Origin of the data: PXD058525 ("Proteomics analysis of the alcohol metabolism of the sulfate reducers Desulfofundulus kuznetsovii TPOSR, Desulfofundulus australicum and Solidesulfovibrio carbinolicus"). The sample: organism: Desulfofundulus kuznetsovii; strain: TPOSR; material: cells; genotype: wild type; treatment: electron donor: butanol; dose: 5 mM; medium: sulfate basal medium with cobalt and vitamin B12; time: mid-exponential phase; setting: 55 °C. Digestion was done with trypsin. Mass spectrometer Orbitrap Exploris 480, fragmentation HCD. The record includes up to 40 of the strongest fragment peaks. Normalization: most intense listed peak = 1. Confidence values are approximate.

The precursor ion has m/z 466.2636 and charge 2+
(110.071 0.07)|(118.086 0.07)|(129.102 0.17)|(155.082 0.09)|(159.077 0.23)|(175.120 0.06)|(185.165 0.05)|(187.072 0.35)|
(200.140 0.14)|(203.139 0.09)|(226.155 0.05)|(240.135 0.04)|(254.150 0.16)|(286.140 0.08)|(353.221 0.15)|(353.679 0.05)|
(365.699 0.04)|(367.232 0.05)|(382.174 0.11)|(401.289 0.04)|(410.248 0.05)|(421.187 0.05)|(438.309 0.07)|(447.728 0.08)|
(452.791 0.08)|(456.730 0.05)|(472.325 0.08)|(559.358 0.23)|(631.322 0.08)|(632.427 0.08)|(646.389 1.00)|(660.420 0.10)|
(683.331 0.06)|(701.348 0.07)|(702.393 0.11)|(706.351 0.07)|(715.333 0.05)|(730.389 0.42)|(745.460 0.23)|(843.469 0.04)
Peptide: DAVSSAIIR
Certainty: 0.99
Chemical formula: C39H70N12O14 | Bond coverage: 6 of 8 | Observed mass: 930.513 Da
Assignments: a(2) = 159.077 | y(1) = 175.120 | b(2) = 187.072 | b(3) = 286.140 | y(3) = 401.289 | y(4) = 472.325 | y(5) = 559.358 | y(6) = 646.389 | y(7) = 745.460